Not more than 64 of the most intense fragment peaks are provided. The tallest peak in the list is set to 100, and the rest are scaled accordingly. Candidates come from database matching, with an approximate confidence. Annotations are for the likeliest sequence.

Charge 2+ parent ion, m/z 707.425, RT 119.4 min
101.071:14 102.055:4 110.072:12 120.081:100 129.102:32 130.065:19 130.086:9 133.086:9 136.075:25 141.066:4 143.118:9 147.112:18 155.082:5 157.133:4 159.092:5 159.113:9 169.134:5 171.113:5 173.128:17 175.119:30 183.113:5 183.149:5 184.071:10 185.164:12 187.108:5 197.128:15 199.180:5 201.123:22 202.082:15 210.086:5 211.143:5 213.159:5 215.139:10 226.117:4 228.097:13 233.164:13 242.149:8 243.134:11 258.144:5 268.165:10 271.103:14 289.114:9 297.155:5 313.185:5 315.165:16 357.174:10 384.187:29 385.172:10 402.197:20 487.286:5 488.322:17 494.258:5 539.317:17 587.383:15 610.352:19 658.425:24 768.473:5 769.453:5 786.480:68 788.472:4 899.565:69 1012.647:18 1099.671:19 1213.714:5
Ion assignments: 175.119 [y1], 488.322 [y4], 587.383 [y5], 658.425 [y6], 786.480 [y7], 899.565 [y8], 1012.647 [y9], 1099.671 [y10], 1213.714 [y11], 201.123 [b2], 315.165 [b3], 402.197 [b4], 768.473 [y7-H2O], 769.453 [y7-NH3], 183.113 [b2-H2O], 297.155 [b3-H2O], 384.187 [b4-H2O], 385.172 [b4-NH3], 610.352 [b6-H2O], 173.128 [a2], 143.118 [internal AV-CO], 159.113 [internal VS-CO], 171.113 [internal AV], 184.071 [internal SN-H2O], 187.108 [internal VS], 202.082 [internal SN], 242.149 [internal IQ], 258.144 [internal AVS], 271.103 [internal SNS-H2O], 289.114 [internal SNS], 313.185 [internal IQA], 101.071 [imm(Q)]
What it could be:
1. LSNSLIQAVSLLR | firm, 99%
Calculated monoisotopic mass: 1412.8351 Da
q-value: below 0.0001
Source protein: Protein TIC110, chloroplastic (LOC100810328, I1JHJ8)
Protein positions: 896-908
Organism: Glycine max
Order not fixed by the main ion series: L1-S2, S10-L12

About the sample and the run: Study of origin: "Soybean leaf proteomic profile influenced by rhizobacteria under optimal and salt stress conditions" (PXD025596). Origin (species): Glycine max. Sample conditions: material: leaf; setting: growth chamber, vermiculite; time: 28 days after planting. The protein sample was treated with trypsin for digestion. The experiment used Q Exactive HF as its mass spectrometer.